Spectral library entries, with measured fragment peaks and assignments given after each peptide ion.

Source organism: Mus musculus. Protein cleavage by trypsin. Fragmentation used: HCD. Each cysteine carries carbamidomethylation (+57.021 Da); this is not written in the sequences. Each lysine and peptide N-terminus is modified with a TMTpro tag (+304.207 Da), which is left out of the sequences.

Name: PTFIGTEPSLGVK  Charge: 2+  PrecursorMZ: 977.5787
- 175.119 (14)
- 230.170 (30)
- 232.177 (10)
- 233.180 (20)
- 305.214 (25) (intact tag)
- 392.247 (20)
- 451.320 (69) (y1)
- 491.314 (10)
- 503.316 (28) (b2)
- 550.389 (13) (y2)
- 607.410 (54) (y3)
- 622.390 (21) (a3)
- 632.373 (15) (b3-H2O)
- 650.383 (58) (b3)
- 720.494 (17) (y4)
- 735.473 (11) (a4)
- 737.383 (19)
- 763.467 (67) (b4)
- 803.420 (7)
- 820.489 (15) (b5)
- 904.580 (100) (y6)
- 921.536 (18) (b6)
- 969.008 (17)
- 969.077 (24)
- 1032.569 (12) (b7-H2O)
- 1033.626 (7) (y7)
- 1034.628 (10)
- 1050.579 (58) (b7)
- 1051.582 (65) (b7 M+1)
- 1134.670 (7) (y8)
- 1135.670 (10) (y8 M+1)
- 1147.611 (8)
- 1191.690 (40) (y9)
- 1192.694 (59) (y9 M+1)
- 1216.646 (19) (b9-H2O)
- 1217.651 (30)
- 1218.650 (41)
- 1235.663 (8)
- 1304.775 (13) (y10)
- 1305.780 (25)
- 1330.737 (7)
- 1333.680 (13)
- 1348.750 (15)
- 1405.777 (14)
- 1452.848 (11)
- 1463.722 (8)
- 1464.721 (20)
- 1504.845 (22)
- 1563.790 (15)
- 1650.812 (7)
- 1650.972 (11)
- 1723.015 (7)
- 1726.029 (9)
- 1776.865 (9)
- 1777.013 (7)
- 1792.889 (17)
- 1793.043 (9)
- 1793.880 (41)
- 1794.029 (44)
- 1795.027 (56)
- 1797.896 (27)
- 1798.046 (20)
- 1798.905 (36)
- 1800.058 (24)
Match probability: 0.99